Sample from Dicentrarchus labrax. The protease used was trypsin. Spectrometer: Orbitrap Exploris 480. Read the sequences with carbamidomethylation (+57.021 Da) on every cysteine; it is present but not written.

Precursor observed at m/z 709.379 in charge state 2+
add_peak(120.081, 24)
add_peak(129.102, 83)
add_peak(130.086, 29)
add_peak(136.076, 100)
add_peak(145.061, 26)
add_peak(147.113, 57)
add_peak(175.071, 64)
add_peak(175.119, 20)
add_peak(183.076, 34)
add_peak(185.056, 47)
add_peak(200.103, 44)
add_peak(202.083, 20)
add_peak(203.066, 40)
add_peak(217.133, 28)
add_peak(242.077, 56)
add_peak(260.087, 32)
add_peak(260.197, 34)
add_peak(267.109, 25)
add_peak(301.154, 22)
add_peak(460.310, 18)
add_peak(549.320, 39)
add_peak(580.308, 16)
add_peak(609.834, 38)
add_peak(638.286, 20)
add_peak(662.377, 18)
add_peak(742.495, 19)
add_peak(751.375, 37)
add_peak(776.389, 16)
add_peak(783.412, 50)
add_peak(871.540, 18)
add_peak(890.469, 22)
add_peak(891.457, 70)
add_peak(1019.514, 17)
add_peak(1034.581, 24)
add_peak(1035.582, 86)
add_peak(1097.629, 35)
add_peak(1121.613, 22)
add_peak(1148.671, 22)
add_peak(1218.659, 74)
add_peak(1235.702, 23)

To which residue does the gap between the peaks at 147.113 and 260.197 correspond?
Spacing 113.084 -> leucine or isoleucine (L/I), residue mass 113.084.

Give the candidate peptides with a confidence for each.
  AQPSSATISDLSLK (confidence 0.99)

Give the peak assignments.
y1-18 = 129.102, y1-17 = 130.086, y1 = 147.113, b2-17 = 183.076, b2 = 200.103, y2 = 260.197, y4 = 460.310, y12^2 = 609.834, y6 = 662.377, y10 = 1034.581, y11 = 1121.613, y12 = 1218.659

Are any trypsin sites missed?
None present.